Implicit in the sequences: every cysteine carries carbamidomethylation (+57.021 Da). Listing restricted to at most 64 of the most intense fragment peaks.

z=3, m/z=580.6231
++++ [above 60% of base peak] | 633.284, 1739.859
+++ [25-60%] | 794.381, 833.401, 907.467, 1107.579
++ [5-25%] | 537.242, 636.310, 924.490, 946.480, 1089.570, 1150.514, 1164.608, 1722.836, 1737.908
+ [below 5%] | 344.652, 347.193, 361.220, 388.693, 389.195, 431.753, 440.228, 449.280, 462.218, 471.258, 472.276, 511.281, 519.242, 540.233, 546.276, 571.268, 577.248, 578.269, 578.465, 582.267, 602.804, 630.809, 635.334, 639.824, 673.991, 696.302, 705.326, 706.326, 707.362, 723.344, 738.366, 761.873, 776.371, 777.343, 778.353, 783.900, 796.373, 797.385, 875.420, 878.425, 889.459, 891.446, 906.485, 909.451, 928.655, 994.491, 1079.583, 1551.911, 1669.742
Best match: QHGDVVSAIK(lac)GGGDEAK, probability 90%
Modified residues: lactylation on K10; Calculated monoisotopic mass: 1738.8486 Da; Precursor error: -0.6 ppm; Explained intensity: 76%; Bond coverage: 11 of 16; Order taken from the database: Q1-V5, E15-A16
Peaks accounted for:
y3	347.19
y4	462.22
y5	519.24
y7	633.28
y8	833.40
y9	946.48
b5	537.24
b6	636.31
b7	723.34
b8	794.38
b9	907.47
b10	1107.58
b11	1164.61
b13^2+	639.82
b16^2+	797.39
b7-H2O	705.33
b8-H2O	776.37
b8-H2O^2+	388.69
b9-H2O	889.46
b10-H2O	1089.57
b12-NH3^2+	602.80
a10	1079.58
precursor	1739.86
int(SAIK(lac))	472.28

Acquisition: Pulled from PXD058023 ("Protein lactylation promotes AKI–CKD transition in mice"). The sample was prepared from Mus musculus. The sample: material: kidney. Peptides were generated by digestion with trypsin. The measurements were made on timsTOF Pro. Fragment peaks have been charge-reduced to 1+ wherever their charge could be determined.